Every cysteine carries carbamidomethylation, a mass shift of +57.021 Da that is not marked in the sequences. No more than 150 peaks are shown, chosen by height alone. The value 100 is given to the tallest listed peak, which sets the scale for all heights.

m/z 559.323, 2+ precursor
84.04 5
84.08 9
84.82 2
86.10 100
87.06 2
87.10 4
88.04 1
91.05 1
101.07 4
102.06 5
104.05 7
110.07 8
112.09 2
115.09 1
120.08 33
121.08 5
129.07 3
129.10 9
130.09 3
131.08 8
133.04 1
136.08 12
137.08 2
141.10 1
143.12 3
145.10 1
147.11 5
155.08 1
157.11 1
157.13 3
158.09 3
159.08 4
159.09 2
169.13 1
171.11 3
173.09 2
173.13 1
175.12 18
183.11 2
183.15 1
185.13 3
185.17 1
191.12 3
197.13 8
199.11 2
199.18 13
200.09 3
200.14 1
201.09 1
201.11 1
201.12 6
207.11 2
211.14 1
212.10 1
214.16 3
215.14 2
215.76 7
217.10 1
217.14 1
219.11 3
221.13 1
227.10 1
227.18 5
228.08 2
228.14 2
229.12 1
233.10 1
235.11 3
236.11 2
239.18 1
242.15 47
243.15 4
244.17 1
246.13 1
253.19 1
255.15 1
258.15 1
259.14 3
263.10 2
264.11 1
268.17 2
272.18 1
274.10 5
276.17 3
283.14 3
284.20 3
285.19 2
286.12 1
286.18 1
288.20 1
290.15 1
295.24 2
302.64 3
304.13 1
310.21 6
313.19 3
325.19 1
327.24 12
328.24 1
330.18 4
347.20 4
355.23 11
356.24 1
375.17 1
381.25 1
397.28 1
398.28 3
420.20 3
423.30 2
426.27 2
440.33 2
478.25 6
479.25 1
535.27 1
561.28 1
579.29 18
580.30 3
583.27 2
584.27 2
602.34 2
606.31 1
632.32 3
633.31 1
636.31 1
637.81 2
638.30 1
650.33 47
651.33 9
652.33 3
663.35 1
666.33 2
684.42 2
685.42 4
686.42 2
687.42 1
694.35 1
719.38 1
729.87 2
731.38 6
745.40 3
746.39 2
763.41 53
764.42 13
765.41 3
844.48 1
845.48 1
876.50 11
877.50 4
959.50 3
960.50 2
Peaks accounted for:
mz,ion
86.10,immonium L/I
763.41,y7
242.15,b3
650.33,y6
579.29,y5
175.12,y1
199.18,internal LI-CO
764.42,y7 13C
327.24,a4
876.50,y8
355.23,b4
651.33,y6 13C
104.05,immonium M
478.25,y4
227.18,internal LI
347.20,y3
243.15,b3 13C
87.10,immonium L/I 13C
330.18,y3-NH3
101.07,a2
877.50,y8 13C
214.16,a3
259.14,y2-NH3
745.40,y7-H2O
143.12,internal GL-CO
185.13,internal LA
632.32,y6-H2O
580.30,y5 13C
284.20,internal GLI
171.11,internal GL
157.13,internal LA-CO
129.07,b2
158.09,y1-NH3
276.17,y2
268.17,internal LAT-H2O
173.09,internal AT
112.09,immonium R-NH3
155.08,internal AT-H2O
286.18,internal LAT
328.24,a4 13C
304.13,internal ATM
233.10,internal TM
561.28,y5-H2O
356.24,b4 13C
375.17,internal ATMA
145.10,internal AT-CO
286.12,internal ATM-H2O
479.25,y4 13C
290.15,y5++
157.11,y1-H2O
397.28,internal GLIL
Possible peptides:
- AGLILATMATR | 0.99
PTMs: none | Elemental formula: C48H88N14O14S | Calculated mass: 1116.6325 Da | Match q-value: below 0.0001 | Protein match: Cytochrome b c1 complex subunit 2 (EmuJ_000091700, A0A087VYA3) | Protein positions: 133-143 | Stretches of unproven order: A1-G2

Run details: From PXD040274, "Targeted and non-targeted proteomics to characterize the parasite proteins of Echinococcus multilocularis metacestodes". The analysed material came from Echinococcus multilocularis. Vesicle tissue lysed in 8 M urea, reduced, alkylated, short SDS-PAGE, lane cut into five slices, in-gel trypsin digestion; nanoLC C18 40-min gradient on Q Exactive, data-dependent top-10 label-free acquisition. Enzymatic digestion was performed using trypsin. The fragments were produced by HCD.